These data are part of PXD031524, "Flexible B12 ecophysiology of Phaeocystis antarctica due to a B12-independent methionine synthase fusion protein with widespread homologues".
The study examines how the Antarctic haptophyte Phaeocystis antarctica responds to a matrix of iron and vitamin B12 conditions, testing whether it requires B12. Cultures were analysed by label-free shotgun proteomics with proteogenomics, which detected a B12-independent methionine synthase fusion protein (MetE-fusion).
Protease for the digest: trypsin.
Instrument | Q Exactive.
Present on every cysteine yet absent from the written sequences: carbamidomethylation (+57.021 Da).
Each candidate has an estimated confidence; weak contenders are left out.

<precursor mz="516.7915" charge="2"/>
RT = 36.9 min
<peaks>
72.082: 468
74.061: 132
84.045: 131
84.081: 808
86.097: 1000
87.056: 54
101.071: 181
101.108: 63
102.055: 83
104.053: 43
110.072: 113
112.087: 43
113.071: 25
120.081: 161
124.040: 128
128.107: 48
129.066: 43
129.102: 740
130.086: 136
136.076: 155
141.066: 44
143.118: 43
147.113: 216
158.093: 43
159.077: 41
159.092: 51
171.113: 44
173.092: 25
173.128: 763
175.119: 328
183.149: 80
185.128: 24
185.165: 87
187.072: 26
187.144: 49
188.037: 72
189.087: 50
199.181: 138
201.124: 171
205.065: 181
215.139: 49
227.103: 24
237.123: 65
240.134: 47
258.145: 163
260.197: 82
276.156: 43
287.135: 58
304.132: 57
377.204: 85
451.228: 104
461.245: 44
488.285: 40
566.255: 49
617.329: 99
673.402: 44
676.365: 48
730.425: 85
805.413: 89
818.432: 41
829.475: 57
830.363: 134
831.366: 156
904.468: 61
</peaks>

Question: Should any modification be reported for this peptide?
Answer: Modifications to report: none.

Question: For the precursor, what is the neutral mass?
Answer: 1031.568 Da, which is the difference m/z − 1.00728 multiplied by 2.

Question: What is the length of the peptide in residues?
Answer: Its length is 8 residues.

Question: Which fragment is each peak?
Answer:
- 72.082: imm V
- 74.061: imm T
- 84.045: imm E-H2O
- 84.081: imm K-NH3
- 86.097: imm L/I
- 101.108: a1
- 102.055: imm E
- 129.102: y1-H2O
- 130.086: y1-NH3
- 147.113: y1
- 159.092: imm W
- 258.145: y2-H2O
- 276.156: y2
- 377.204: y3
- 676.365: y5
- 805.413: y6
- 904.468: y7

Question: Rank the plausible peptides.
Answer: KVEWLTEK
ID confidence: confident

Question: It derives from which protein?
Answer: RNA helicase (PANT1444_LOCUS18692, A0A6T7TRS1), residues 273 to 280.

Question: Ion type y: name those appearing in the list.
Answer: y1, y2, y3, y5, y6 and y7.

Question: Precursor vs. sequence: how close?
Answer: m/z (calc) = 516.7898; error = +3.2 ppm.

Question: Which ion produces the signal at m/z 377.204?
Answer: The peak at m/z 377.204 is the ion y3, which here means the last 3 residues (TEK), charge 1+.